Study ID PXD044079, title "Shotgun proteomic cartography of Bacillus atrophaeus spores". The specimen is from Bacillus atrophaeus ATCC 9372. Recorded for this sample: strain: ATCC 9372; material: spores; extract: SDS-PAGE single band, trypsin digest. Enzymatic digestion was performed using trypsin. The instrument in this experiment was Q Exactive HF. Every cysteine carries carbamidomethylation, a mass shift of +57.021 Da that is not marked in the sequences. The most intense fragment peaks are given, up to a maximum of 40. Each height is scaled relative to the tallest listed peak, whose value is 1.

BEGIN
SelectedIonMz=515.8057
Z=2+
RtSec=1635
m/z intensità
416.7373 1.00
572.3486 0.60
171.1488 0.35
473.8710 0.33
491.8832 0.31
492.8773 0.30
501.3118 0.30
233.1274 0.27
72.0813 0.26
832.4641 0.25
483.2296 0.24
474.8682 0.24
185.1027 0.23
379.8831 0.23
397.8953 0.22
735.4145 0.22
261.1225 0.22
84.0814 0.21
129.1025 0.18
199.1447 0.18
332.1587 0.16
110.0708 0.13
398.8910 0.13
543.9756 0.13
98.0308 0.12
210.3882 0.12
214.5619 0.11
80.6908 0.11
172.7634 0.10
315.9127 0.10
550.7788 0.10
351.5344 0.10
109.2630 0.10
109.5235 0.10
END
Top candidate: VVPYAPTRK
Estimated probability: 99%
Mass error: -0.3 ppm
Cleavages seen: 4 of 8
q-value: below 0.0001
Protein match: Hydrolase (BATR1942_03200, A0ABM5LUK3)
Ion assignments:
| m/z | ion |
|---|---|
| 72.0813 | immonium V |
| 84.0814 | immonium K-NH3 |
| 129.1025 | y1-H2O+ |
| 171.1488 | a2+ |
| 199.1447 | b2+ |
| 233.1274 | internal-PY-CO |
| 261.1225 | internal-PY |
| 332.1587 | internal-PYA |
| 416.7373 | y7++ |
| 501.3118 | y4+ |
| 572.3486 | y5+ |
| 735.4145 | y6+ |
| 832.4641 | y7+ |